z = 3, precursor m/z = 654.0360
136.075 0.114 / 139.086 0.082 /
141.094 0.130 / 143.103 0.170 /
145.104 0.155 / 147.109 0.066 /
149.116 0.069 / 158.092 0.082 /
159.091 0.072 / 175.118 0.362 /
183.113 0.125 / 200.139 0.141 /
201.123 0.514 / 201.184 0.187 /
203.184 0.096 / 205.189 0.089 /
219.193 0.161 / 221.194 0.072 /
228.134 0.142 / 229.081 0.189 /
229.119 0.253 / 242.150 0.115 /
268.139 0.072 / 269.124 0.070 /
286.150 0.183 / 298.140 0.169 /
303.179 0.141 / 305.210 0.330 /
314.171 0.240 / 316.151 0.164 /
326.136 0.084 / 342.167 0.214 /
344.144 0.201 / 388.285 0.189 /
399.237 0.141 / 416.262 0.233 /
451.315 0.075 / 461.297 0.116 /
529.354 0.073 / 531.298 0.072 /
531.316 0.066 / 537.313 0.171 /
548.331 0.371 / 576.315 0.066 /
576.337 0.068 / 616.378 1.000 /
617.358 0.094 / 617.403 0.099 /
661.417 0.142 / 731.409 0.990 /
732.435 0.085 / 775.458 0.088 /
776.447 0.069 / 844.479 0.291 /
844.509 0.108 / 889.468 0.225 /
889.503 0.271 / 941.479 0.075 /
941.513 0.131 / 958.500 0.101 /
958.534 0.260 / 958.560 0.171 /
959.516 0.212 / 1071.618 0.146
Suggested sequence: [Acetyl]-ADIDK[iTRAQ8plex]LNIDSIIQR, near certain, 99%
Modifications: acetylation on the N-terminus and an iTRAQ 8-plex tag on K5; Formula: C78[13C]7H146N23[15N]O28; Monoisotopic mass: 1959.0944 Da; Mass error: -4.2 ppm; Explained intensity: 62%; Cleavages seen: 11 of 13; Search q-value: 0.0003; Residues whose order the peaks leave open: A1-D2, D4-K5
Matched peaks: {"158.092": "y1-NH3", "175.118": "y1", "183.113": "int SI-H2O", "200.139": "int LN-CO", "201.123": "int SI", "228.134": "int LN", "229.081": "b2", "229.119": "int DI", "242.150": "int IQ", "286.150": "y2-NH3", "298.140": "int IDS-H2O", "303.179": "y2", "314.171": "a3", "316.151": "int IDS", "342.167": "b3", "344.144": "int DID", "399.237": "y3-NH3", "416.262": "y3", "529.354": "y4", "616.378": "y5", "661.417": "int IDK[iTRAQ8plex]", "731.409": "y6", "775.458": "int DK[iTRAQ8plex]LN", "776.447": "int DIDK[iTRAQ8plex]", "844.479": "y7", "889.503": "b5", "941.513": "y8-NH3", "958.534": "y8", "1071.618": "y9"}

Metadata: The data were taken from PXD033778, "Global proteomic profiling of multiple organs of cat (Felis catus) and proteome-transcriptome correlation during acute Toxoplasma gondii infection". The sample was obtained from Felis catus. Digestion enzyme: trypsin. The instrument used was TripleTOF 5600.